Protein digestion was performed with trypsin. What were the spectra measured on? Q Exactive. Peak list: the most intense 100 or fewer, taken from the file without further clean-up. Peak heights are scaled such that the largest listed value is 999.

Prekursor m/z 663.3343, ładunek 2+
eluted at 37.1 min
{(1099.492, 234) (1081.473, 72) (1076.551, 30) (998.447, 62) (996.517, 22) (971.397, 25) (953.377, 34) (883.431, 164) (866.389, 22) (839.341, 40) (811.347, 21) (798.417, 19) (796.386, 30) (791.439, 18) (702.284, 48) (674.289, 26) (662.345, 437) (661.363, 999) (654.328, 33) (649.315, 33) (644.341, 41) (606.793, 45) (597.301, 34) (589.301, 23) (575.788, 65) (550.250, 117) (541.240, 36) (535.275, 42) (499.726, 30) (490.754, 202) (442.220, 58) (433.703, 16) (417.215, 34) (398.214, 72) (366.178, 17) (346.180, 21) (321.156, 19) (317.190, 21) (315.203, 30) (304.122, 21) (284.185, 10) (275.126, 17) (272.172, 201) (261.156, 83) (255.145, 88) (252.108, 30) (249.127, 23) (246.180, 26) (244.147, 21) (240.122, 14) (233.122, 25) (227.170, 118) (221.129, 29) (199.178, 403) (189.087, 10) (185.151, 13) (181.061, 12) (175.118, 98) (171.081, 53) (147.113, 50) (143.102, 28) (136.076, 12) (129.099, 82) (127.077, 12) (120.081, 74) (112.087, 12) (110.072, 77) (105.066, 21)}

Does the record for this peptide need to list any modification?
Nope.

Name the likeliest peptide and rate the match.
LITDSFNHHNK - 0.99

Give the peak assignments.
y(1) 147.113 | y(2) 261.156 | y(3) 398.214 | y(4) 535.275 | y(5) 649.315 | y(6) 796.386 | y(8) 998.447 | y(8)++ 499.726 | y(9) 1099.492 | y(9)++ 550.250 | y(10)++ 606.793 | y(7)-NH3 866.389 | y(7)-NH3++ 433.703 | y(9)-H2O 1081.473 | y(9)-H2O++ 541.240 | a(2) 199.178 | parent-H2O++ 654.328 | imm H 110.072 | imm F 120.081